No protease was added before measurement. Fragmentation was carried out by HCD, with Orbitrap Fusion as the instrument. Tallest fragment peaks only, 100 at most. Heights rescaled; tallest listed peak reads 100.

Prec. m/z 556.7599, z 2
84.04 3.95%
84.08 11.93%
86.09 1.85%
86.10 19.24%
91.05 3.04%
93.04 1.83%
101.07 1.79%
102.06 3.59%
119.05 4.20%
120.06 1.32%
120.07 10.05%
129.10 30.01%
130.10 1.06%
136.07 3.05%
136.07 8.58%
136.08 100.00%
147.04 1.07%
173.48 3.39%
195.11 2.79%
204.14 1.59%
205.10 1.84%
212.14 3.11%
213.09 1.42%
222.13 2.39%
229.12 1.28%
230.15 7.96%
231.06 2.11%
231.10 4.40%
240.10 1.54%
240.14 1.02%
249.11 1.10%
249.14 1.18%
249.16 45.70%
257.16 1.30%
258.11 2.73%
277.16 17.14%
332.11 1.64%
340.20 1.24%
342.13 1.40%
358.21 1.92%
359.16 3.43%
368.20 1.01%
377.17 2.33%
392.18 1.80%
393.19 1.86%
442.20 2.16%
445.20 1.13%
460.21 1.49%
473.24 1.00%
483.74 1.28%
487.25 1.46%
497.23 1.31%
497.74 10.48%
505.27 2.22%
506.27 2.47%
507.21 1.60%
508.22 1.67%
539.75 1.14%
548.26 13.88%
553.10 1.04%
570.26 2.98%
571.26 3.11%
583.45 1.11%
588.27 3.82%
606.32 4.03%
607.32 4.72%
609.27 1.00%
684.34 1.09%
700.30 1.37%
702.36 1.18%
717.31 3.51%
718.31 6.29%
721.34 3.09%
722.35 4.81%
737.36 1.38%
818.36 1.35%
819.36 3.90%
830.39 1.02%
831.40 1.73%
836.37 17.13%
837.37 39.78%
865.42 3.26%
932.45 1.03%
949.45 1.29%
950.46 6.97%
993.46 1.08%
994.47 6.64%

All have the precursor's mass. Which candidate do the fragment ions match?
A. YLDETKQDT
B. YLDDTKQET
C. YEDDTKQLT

Best fit: B
b and y ion matches: 8 for A, 13 for B and 4 for C.

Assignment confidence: near certain
Peaks accounted for: 136.08 -> immonium Y, 249.16 -> a2, 86.10 -> immonium L/I, 277.16 -> b2, 836.37 -> y7, 84.08 -> immonium K-NH3, 120.07 -> y1, 230.15 -> internal-TK, 231.10 -> y2-H2O, 606.32 -> y5, 84.04 -> immonium E-H2O, 102.06 -> y1-H2O, 359.16 -> y3-H2O, 212.14 -> internal-TK-H2O, 721.34 -> y6, 258.11 -> internal-QE, 377.17 -> y3, 505.27 -> y4, 231.06 -> internal-DD, 358.21 -> internal-TKQ, 392.18 -> b3, 101.07 -> immonium Q, 332.11 -> internal-DDT, 507.21 -> b4, 240.10 -> internal-QE-H2O, 460.21 -> internal-DDTK, 487.25 -> y4-H2O, 818.36 -> y7-H2O, 497.23 -> b8^2, 257.16 -> internal-KQ, 949.45 -> y8, 229.12 -> internal-LD, 340.20 -> internal-TKQ-H2O, 445.20 -> internal-LDDT, 249.11 -> y2, 993.46 -> b8, 473.24 -> internal-DTKQ